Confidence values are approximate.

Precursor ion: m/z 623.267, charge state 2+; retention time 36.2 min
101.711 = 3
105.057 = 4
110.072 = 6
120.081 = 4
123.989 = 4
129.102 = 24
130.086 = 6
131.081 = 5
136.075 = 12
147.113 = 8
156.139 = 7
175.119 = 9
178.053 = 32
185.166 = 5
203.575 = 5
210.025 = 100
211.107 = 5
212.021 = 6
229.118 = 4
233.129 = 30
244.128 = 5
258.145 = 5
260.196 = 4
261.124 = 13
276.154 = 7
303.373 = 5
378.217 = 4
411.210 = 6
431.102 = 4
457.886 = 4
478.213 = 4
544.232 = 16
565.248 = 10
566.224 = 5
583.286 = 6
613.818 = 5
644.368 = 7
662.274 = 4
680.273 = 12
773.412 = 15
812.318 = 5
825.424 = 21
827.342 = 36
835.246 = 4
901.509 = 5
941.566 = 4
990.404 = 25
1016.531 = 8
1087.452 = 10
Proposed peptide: GTPYFDSSDEK [0.99]
PTMs: none | Theoretical neutral mass: 1244.5197 Da | Matched intensity: 34% | Cleavages seen: 8 of 10 | Observed mass: 1244.519 Da | Residues whose order the peaks leave open: G1-T2, S8-D9
Peaks accounted for: 120.081 is immonium F, 129.102 is y1-H2O, 130.086 is y1-NH3, 131.081 is a2, 136.075 is immonium Y, 147.113 is y1, 258.145 is y2-H2O, 276.154 is y2, 478.213 is y4, 544.232 is y9²⁺, 565.248 is y5, 680.273 is y6, 827.342 is y7, 990.404 is y8, 1087.452 is y9

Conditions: Proteins were digested with trypsin. Instrument: Q Exactive; fragmentation: HCD.